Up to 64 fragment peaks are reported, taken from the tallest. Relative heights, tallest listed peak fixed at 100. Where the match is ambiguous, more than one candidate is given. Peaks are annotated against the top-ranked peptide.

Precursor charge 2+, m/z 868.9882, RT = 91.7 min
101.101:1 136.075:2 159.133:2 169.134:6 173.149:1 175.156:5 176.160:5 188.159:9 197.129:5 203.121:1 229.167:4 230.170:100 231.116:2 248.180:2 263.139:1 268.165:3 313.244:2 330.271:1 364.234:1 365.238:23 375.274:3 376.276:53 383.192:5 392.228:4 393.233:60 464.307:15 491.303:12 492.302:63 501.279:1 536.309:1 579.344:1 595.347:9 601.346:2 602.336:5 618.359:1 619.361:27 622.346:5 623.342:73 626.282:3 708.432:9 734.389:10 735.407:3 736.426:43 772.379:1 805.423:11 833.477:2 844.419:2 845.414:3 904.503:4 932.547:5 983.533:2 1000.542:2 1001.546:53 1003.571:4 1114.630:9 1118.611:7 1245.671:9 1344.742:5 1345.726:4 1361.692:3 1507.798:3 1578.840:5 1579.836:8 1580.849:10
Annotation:
376.276: y1 +K[TMT6plex]
491.303: y2 +D
619.361: y3 +Q
734.389: y4 +D
805.423: y5 +A
1001.546: y7 +PV
501.279: y7 2+
1114.630: y8 +L
1245.671: y9 +M
1344.742: y10 +V
393.233: b1 +[TMT6plex]-Y
492.302: b2 +V
623.342: b3 +M
736.426: b4 +L
833.477: b5 +P
932.547: b6 +V
1118.611: b8 +AD
1361.692: b10 +QD
601.346: y3-H2O
602.336: y3-NH3
983.533: y7-H2O
365.238: a1
464.307: a2
595.347: a3
708.432: a4
169.134: internal PV-CO
197.129: internal PV
203.121: internal VM-CO
231.116: internal VM
268.165: internal PVA
383.192: internal PVAD
626.282: internal PVADQD
136.075: immonium Y
230.170: whole tag
Likeliest peptide: [TMT6plex]-YVMLPVADQDK[TMT6plex]
Confidence: 99%
Molecular formula: C73[13C]8H131N15[15N]2O22S
Bond coverage: 10 of 10
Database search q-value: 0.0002
Neutral mass: 1735.962 Da
Residues whose order the peaks leave open: none

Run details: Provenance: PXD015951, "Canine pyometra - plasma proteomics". Taxon: Canis lupus familiaris. Sample details: material: blood plasma. The sample was digested using trypsin. MS instrument: Q Exactive Plus.